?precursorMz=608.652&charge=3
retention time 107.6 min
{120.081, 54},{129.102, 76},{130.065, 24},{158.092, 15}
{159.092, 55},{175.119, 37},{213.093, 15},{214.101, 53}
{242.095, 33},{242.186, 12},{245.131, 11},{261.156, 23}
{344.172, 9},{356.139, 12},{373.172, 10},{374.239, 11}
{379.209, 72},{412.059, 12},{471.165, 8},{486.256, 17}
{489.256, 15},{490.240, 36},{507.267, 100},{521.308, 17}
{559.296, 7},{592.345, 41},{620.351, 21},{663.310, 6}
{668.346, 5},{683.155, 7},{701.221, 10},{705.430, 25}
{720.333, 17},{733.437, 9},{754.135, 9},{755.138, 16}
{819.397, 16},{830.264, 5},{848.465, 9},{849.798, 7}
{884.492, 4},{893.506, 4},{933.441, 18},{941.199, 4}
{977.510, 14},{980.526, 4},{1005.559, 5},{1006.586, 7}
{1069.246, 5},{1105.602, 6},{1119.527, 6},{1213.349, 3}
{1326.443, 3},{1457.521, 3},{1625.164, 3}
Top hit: KYQQDGVNWLAFLNK
Conf.: 99%
Modified residues: none
Explained intensity: 36%
Cleavages seen: 9 of 14
From protein: TATA-binding protein-associated factor 172 (BTAF1, O14981)
Measured neutral mass: 1822.934 Da
Order not shown by the fragments: K1-D5, N14-K15
What each peak is: [(120.08, "immonium F"), (129.10, "y1-H2O+"), (159.09, "immonium W"), (261.16, "y2+"), (374.24, "y3+"), (521.31, "y4+"), (592.35, "y5+"), (663.31, "b5+"), (705.43, "y6+"), (720.33, "b6+"), (819.40, "b7+"), (933.44, "b8+"), (1005.56, "y8+"), (1119.53, "b9+")]

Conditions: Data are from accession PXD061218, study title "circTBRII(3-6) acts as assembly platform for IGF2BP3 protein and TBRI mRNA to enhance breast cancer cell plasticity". Biological source: Homo sapiens. Experimental condition: strain: MDA-MB-231; material: cell lysate; extract: RNA pull-down with biotinylated antisense probe, on-bead tryptic digest. Proteins were digested with trypsin. MS/MS on Orbitrap Exploris 480, fragmentation by HCD.